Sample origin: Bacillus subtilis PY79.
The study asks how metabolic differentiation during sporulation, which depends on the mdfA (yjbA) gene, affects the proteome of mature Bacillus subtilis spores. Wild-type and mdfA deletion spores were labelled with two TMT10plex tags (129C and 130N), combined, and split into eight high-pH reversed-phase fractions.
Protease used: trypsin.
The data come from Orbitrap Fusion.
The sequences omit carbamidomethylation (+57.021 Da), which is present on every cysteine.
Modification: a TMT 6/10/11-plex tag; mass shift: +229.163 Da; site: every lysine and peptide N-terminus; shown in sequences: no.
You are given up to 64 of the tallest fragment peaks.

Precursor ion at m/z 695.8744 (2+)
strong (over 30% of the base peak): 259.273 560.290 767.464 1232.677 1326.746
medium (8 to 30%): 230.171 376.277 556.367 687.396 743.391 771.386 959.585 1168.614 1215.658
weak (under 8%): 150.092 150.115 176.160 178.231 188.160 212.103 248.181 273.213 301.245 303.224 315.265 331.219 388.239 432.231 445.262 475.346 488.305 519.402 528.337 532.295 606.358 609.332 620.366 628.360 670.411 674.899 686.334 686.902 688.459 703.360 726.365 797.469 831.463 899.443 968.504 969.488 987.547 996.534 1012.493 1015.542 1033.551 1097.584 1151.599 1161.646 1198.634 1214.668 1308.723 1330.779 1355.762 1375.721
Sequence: TGGDPNPM(+15.99)K
Confidence in the match: very high
Chemical formula: C53[13C]8H101N13[15N]2O19S | Monoisotopic mass: 1389.7328 Da | Precursor mass error: +1.0 ppm | Matched intensity: 38% | Cleavages seen: 6 of 8 | Protein match: Uncharacterized protein YqhG (yqhG, P54508) | Residues: 54-62 | Taxon: Bacillus subtilis
Marked peaks: tag ion 230.171 | a1+ 303.224 | b1+ 331.219 | y1+ 376.277 | b2+ 388.239 | b3+ 445.262 | a4+ 532.295 | y3-CH4SO+ 556.367 | b4+ 560.290 | y3+ 620.366 | y4-CH4SO+ 670.411 | a6+ 743.391 | y5-CH4SO+ 767.464 | b6+ 771.386 | y5+ 831.463 | y8-CH4SO+ 996.534
Looks chimeric with: SDRDNVVK [z=2] - b2+ 432.231 | y2+ 475.346 | y4+ 688.459 | b4+ 703.360 | y6+ 959.585 | b7+ 1015.542